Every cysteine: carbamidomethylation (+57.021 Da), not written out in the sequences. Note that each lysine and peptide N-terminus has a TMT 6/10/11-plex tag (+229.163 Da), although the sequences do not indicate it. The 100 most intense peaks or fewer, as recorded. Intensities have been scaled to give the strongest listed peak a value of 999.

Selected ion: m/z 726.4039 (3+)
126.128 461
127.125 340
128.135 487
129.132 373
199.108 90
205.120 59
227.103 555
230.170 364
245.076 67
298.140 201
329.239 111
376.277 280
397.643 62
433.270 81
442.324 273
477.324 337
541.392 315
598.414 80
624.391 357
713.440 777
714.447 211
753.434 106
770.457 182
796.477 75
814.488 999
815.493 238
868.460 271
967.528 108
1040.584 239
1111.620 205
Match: VLVGDTPEAVVDEFTK
ID confidence: secure
PTMs: only the fixed ones
Calculated monoisotopic mass: 2176.2033 Da
Precursor error: -6.2 ppm
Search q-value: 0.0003
Precursor neutral mass: 2176.190 Da
Cleavage: one end was not made by the enzyme
Peak identities:
126.128: tag reporter
127.125: tag reporter
128.135: tag reporter
129.132: tag reporter
199.108: int TP
227.103: int PE
230.170: whole tag
245.076: int DE
298.140: int PEA
329.239: b1
376.277: y1
442.324: b2
477.324: y2
541.392: b3
598.414: b4
624.391: y3
713.440: b5
714.447: b5 13C
753.434: y4
796.477: b6-H2O
814.488: b6
815.493: b6 13C
868.460: y5
967.528: y6
1040.584: b8
1111.620: b9

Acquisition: Sample origin: Danio rerio. Protein cleavage by trypsin. Data acquired on Q Exactive.